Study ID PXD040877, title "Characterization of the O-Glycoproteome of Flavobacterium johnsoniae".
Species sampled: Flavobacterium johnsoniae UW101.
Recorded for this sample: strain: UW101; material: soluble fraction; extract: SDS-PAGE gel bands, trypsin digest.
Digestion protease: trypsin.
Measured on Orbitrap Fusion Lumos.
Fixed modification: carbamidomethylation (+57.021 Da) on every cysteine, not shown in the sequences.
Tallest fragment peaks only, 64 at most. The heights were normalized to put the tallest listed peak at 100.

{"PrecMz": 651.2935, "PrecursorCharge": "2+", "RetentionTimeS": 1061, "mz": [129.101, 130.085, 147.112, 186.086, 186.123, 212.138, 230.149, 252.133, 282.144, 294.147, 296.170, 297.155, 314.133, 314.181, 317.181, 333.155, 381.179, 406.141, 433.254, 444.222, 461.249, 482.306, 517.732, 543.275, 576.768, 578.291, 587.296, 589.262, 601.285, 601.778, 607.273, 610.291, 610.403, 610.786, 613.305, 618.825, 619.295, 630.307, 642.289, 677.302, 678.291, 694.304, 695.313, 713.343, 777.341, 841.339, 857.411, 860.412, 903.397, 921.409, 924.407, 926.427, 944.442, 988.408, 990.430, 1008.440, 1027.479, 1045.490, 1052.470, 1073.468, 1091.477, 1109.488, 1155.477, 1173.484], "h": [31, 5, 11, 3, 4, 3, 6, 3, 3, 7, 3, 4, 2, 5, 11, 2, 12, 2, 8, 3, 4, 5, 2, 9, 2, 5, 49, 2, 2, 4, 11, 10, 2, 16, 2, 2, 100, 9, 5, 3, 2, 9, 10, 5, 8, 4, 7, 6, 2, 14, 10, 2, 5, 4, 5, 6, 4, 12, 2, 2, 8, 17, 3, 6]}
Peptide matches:
1. KGQFM(ox)SPESM(ox)K: 99%
Mods: oxidation on M5 and oxidation on M10 | Monoisotopic mass: 1300.5792 Da | Matched intensity: 72% | From protein: 3-deoxy-8-phosphooctulonate synthase (Fjoh_3513, A5FE37) | Residues: 148-158 | Taxon: Flavobacterium johnsoniae | Precursor neutral mass: 1300.572 Da | Stretches of unproven order: P7-E8
Ion assignments:
  619.295 prec-CH4SO++
  129.101 y1-H2O
  1109.488 y10-CH4SO
  921.409 b8
  381.179 y3
  317.181 y3-CH4SO
  147.112 y1
  607.273 y5
  924.407 y8-CH4SO
  695.313 b6
  630.307 y6-CH4SO
  543.275 y5-CH4SO
  694.304 y6
  433.254 a4
  777.341 y7-CH4SO
  1091.477 b10-CH4SO
  857.411 b8-CH4SO
  294.147 y2
  1008.440 b9
  230.149 y2-CH4SO
  1173.484 y10
  314.181 b3
  130.085 y1-NH3
  642.289 prec-H2O++
  944.442 b9-CH4SO
  990.430 b9-H2O
  186.123 b2
  988.408 y8
  461.249 b4
  297.155 b3-NH3
  841.339 y7
  296.170 b3-H2O
  1155.477 b10
  444.222 b4-NH3
  677.302 b6-H2O
  333.155 int(GQF)
  1052.470 y9-CH4SO
  678.291 b6-NH3
  314.133 int(SPE)
  903.397 b8-H2O
  589.262 y5-H2O